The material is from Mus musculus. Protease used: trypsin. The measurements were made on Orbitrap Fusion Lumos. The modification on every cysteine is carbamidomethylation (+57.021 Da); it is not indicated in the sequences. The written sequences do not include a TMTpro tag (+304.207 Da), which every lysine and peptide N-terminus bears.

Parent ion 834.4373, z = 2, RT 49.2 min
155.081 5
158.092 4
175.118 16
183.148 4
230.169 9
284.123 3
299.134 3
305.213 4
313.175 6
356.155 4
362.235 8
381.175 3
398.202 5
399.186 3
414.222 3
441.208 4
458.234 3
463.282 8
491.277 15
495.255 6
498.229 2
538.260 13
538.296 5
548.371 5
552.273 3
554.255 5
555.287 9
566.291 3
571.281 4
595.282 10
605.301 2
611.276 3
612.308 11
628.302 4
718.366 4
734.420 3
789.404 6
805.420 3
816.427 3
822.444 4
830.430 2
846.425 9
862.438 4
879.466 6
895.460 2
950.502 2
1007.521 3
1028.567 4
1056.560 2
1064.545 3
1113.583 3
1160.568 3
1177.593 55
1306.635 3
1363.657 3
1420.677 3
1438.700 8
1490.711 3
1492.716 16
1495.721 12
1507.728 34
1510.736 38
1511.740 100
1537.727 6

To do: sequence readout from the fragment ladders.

The precursor sits at m/z 834.4373 with charge 2+, so the neutral mass is 1666.860 Da.

The y ladder begins at 19.018 (water plus a proton) and is read from the C-terminus:
y1 175.118: +156.100 = R
y? 458.234: +283.116 = a gap (could be P + W, in either order)
y? 555.287: +97.053 = P
y? 612.308: +57.021 = G
y? 822.444: +210.136 = a gap (could be L/I + P, in either order)
y? 879.466: +57.022 = G
y? 950.502: +71.036 = A
y? 1007.521: +57.019 = G
y? 1064.545: +57.024 = G
y? 1177.593: +113.048 = P(+15.99)
y? 1306.635: +129.042 = E
Spacing between the final y ion and MH+: 361.23 = G with the terminal +304.21

b series read N-terminus first; origin at a proton (1.007):
b1 362.235: +361.228 = G with the terminal +304.21
b2 491.277: +129.042 = E
b? 718.366: +227.089 = an open gap
b? 789.404: +71.038 = A
b? 846.425: +57.021 = G
b? 1056.560: +210.135 = a gap (could be L/I + P, in either order)
b? 1113.583: +57.023 = G

Together the steps give GEP[Oxidation]GGAG{210.135}GP{283.116}R, with each open stretch written as its mass.

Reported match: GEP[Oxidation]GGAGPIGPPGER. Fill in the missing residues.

- PI: calculated 210.137, observed 210.135
- PGE: calculated 283.117, observed 283.116
The peptide's calculated mass is 1666.860 Da.

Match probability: 0.90
Peaks accounted for:
| m/z | ion |
|---|---|
| 175.118 | y(1)+ |
| 458.234 | y(4)+ |
| 555.287 | y(5)+ |
| 612.308 | y(6)+ |
| 822.444 | y(8)+ |
| 879.466 | y(9)+ |
| 950.502 | y(10)+ |
| 1007.521 | y(11)+ |
| 1064.545 | y(12)+ |
| 1177.593 | y(13)+ |
| 1306.635 | y(14)+ |
| 362.235 | b(1)+ |
| 491.277 | b(2)+ |
| 718.366 | b(5)+ |
| 789.404 | b(6)+ |
| 846.425 | b(7)+ |
| 1056.560 | b(9)+ |
| 1113.583 | b(10)+ |
| 158.092 | y(1)-NH3+ |
| 441.208 | y(4)-NH3+ |
| 538.260 | y(5)-NH3+ |
| 595.282 | y(6)-NH3+ |
| 805.420 | y(8)-NH3+ |
| 862.438 | y(9)-NH3+ |
| 495.255 | y(11)-H2O++ |
| 1160.568 | y(13)-NH3+ |
| 463.282 | a(2)+ |
| 1028.567 | a(9)+ |
| 284.123 | int PGE |
| 299.134 | int P[Oxidation]GGA |
| 356.155 | int P[Oxidation]GGAG |
| 381.175 | int PPGE |
| 305.213 | intact tag |